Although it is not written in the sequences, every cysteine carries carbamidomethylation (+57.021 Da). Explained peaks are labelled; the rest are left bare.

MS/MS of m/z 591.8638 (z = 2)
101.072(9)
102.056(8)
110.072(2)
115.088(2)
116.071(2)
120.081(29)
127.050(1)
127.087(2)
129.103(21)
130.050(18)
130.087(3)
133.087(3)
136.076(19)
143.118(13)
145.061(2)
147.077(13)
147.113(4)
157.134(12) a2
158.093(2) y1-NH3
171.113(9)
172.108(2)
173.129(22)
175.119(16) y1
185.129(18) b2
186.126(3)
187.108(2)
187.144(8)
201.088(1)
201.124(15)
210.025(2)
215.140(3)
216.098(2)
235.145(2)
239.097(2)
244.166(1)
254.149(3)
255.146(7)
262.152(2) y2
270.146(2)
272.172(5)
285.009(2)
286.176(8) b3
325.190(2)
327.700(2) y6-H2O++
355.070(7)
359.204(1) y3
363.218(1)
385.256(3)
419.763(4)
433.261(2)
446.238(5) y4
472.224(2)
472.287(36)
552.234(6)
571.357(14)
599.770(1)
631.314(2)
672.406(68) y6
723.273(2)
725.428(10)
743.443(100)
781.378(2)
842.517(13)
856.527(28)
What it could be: {"ALTKPLLSPSR": 0.99}
Chemical formula: C53H95N15O15 | Calculated mass: 1181.7132 Da | Share of listed intensity explained: 22% | Backbone bonds with an ion: 7 of 10 | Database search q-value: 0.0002 | Order not fixed by the main ion series: A1-L2, K4-P5

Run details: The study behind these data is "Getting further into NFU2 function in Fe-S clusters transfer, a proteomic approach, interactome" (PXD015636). Sampled organism(s): Arabidopsis thaliana. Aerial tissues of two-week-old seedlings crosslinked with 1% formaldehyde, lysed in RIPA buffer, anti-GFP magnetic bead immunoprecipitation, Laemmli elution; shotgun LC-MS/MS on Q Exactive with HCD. Conditions of this sample: material: aerial tissues of seedlings; time: 2 weeks old; extract: anti-GFP co-immunoprecipitation after formaldehyde crosslinking. The protein sample was treated with trypsin for digestion. The instrument used was Q Exactive. Fragment peaks have been charge-reduced to 1+ wherever their charge could be determined.